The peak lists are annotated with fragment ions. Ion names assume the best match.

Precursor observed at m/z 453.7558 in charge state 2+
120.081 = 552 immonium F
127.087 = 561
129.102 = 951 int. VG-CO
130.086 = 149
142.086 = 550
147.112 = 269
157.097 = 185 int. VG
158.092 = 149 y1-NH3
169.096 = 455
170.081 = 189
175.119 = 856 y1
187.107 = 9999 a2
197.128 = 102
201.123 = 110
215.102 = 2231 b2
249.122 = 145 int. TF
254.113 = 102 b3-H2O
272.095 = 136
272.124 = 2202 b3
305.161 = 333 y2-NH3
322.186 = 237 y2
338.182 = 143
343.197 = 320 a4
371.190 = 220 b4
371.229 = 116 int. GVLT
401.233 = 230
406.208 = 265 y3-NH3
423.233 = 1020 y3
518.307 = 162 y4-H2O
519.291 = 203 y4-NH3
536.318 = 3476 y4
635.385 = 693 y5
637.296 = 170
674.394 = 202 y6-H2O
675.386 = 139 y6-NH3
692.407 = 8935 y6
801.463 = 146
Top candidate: DVGVLTFR
Est. probability: 99%
Matched intensity: 91%
Backbone bonds with an ion: 6 of 7
Observed mass: 905.497 Da
Order taken from the database: D1-V2

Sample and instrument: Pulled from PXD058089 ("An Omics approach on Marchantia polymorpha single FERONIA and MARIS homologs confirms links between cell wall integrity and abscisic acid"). The origin of the sample is Marchantia polymorpha. Sample conditions: run type: fraction series; material: thallus with rhizoids; pooled conditions: Tak-1, Tak-2, Mpfer-1, Mpmri-1; extract: strong cation exchange fractionation; fraction: SCX fraction 5. Cleaved with trypsin. Instrument: Q Exactive Plus; fragmentation: HCD.